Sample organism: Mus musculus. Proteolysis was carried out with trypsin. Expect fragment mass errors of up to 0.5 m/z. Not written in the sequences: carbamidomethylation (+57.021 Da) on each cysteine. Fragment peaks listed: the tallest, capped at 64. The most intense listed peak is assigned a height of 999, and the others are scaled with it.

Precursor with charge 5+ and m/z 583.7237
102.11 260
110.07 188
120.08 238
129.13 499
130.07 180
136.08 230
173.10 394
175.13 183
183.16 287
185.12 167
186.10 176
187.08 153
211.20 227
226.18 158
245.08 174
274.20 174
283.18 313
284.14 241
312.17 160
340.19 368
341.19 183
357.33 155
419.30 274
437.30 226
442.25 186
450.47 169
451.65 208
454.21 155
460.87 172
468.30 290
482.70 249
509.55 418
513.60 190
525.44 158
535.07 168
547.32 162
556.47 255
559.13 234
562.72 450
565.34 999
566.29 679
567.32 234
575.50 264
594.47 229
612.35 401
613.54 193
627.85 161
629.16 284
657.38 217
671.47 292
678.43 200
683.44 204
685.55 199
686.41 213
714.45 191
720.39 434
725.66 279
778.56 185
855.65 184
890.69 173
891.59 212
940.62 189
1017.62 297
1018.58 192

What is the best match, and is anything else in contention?
KLSQTVGPKETSLEGATAVPLEIPPSHK
Reliability: near certain, 99%

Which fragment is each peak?
110.07: imm H | 129.13: y1-H2O | 283.18: y5++ | 312.17: b3-NH3 | 460.87: y8++ | 468.30: y4 | 509.55: y9++ | 535.07: b10++ | 547.32: y5-H2O | 565.34: y5 | 629.16: b12++ | 657.38: b6 | 678.43: y6 | 685.55: b13++ | 714.45: b7 | 778.56: b15++ | 855.65: b17-H2O++ | 1017.62: y9 | 1018.58: y9 M+1

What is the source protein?
Nascent polypeptide-associated complex subunit alpha, muscle-specific form (Naca, P70670), residues 1435 to 1462.

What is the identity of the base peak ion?
The m/z 565.34 peak is y5, meaning the last 5 residues (PPSHK), charge 1+.